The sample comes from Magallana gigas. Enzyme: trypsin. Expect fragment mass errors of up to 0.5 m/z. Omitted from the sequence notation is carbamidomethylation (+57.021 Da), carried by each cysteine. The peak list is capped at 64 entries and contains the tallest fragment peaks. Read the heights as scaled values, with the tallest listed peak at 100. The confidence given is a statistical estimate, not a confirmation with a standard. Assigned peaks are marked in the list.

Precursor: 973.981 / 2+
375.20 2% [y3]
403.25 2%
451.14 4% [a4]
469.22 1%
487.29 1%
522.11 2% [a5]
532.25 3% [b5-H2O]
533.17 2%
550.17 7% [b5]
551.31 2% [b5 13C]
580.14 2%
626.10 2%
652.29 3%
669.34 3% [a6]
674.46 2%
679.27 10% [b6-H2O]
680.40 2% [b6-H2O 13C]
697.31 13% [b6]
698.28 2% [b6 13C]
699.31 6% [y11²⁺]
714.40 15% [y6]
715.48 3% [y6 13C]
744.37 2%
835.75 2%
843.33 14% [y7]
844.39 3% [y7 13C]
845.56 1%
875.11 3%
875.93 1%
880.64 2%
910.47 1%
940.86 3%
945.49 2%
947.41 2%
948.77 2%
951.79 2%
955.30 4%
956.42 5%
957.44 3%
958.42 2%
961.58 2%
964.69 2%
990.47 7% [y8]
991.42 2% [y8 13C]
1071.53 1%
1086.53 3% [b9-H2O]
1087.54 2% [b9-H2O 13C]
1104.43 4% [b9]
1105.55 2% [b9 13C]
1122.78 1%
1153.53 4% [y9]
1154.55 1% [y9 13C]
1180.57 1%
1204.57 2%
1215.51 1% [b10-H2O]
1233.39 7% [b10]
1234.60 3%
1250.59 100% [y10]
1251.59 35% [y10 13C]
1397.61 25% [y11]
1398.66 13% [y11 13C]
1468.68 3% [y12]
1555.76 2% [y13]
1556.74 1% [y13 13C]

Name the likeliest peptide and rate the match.
YVESAFPYFEPLESLR (0.99)

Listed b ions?
b5, b6, b9 and b10.

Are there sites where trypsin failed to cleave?
Count: 0.

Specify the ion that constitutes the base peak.
It is y10 at m/z 1250.59: the last 10 residues (PYFEPLESLR), charge 1+.